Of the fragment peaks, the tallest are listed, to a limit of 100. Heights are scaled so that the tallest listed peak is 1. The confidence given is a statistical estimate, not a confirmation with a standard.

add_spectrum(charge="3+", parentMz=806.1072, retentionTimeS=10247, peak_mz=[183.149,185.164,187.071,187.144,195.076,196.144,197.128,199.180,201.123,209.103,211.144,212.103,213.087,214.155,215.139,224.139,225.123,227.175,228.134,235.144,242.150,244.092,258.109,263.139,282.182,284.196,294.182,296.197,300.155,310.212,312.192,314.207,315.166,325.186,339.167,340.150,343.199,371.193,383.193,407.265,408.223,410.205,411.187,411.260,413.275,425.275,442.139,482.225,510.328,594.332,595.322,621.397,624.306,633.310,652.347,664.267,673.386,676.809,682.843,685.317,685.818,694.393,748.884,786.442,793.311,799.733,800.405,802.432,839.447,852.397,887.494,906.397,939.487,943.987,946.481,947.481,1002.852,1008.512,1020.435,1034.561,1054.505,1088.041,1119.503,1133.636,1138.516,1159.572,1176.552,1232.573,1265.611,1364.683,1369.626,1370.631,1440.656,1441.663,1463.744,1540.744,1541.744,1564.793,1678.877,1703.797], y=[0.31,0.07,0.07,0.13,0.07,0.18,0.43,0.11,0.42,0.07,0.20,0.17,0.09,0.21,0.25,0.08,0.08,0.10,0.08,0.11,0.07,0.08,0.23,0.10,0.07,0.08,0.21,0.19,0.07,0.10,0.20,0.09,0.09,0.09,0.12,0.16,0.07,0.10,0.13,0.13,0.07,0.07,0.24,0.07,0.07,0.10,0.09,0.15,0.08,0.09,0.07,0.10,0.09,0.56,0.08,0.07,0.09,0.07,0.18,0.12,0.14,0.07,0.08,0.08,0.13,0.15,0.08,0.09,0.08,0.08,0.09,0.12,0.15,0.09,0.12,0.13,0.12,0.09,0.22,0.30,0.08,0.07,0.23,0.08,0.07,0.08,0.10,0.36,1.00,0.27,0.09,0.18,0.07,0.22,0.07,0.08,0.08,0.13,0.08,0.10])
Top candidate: SLNPLTILTVVPNDHEAELNVK [high]
Modifications: none | Chemical formula: C107H178N28O35 | Calculated monoisotopic mass: 2415.3009 Da | Error: -0.5 ppm | Matched intensity: 32% | Bonds covered: 11 of 21 | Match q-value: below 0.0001 | Protein match: Na+/H+ antiporter, putative (CT1144, Q8KDB0) | Position in protein: 483-504 | Species: Chlorobaculum tepidum | Precursor neutral mass: 2415.300 Da | Order taken from the database: S1-L2, P4-I7, P12-N13, A17-K22
Assignments: 1265.611 y11 | 633.310 y11 2+ | 201.123 b2 | 1364.683 y12 | 294.182 int. PLT-H2O | 312.192 int. PLT | 296.197 int. VVP | 682.843 y12 2+ | 939.487 y8 | 1564.793 y14 | 425.275 int. PLTI | 624.306 y11-H2O 2+ | 673.386 y6 | 325.186 int. LNP | 802.432 y7 | 314.207 int. LTV | 315.166 b3 | 839.447 y15 2+ | 1054.505 y9 | 343.199 y3-NH3 | 1463.744 y13 | 413.275 int. LTVV | 664.267 int. PNDHEA
Likely also present: QLDAALVYVAHGNDFFSSGVFR, charge 3, m/z 805.07; its peaks: 242.150 b2 | 946.481 y8 | 1232.573 y11 | 1369.626 y12 | 1440.656 y13

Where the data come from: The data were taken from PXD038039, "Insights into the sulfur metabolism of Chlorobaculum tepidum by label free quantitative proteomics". The sample derives from Chlorobaculum tepidum TLS. Recorded for this sample: material: whole cell lysate; time: 20 hours post incubation. Digested with trypsin. Precursors were fragmented using HCD.